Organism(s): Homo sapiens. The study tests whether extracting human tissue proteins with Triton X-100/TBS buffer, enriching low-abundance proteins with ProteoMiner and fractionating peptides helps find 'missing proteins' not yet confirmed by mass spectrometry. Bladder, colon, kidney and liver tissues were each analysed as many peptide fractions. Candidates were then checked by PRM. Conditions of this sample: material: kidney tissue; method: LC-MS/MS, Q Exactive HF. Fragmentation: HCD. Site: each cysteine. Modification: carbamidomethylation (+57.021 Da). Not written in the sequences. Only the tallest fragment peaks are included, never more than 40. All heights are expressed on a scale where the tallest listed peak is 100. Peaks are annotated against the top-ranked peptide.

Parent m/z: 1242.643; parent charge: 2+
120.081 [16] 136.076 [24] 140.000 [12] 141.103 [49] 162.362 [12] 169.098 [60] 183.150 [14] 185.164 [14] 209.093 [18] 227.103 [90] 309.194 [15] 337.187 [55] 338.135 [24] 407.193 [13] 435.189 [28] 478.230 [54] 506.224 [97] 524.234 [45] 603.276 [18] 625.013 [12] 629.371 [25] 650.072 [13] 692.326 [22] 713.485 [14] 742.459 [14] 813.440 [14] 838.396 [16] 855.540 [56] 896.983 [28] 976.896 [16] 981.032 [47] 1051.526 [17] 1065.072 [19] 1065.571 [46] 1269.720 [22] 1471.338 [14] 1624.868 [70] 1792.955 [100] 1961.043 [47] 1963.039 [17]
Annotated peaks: y6 629.371, y7 +L 742.459, y8 +I 855.540, y11 +WLD 1269.720, y14 +PEE 1624.868, y16 +PA 1792.955, y16²⁺ 896.983, y18 +PA 1961.043, y18²⁺ 981.032, y20²⁺ +PA 1065.072, b2 +EP 227.103, b5 +EPA 524.234, b7 +PA 692.326, b2-H2O 209.093, b3-H2O 338.135, b4-H2O 435.189, b5-H2O 506.224, b6-H2O 603.276, internal PA-CO 141.103, internal PA 169.098, internal PAPA 337.187, y20²⁺ M+1 1065.571
Assignment: EPEPAPAPAPEEWLDILGNGLLR
Estimated probability: 90%
Also possible: none
Modified residues: none
Formula: C113H174N28O35
Cleavages seen: 9 of 22
Protein: Peptidyl-prolyl cis-trans isomerase FKBP8 (FKBP8, Q14318)
Position in protein: 81-103
Taxon: Homo sapiens
Measured neutral mass: 2483.271 Da
Stretches of unproven order: E1-P2, P4-A5, P6-A7, P8-A9, P10-E12, W13-D15, G18-R23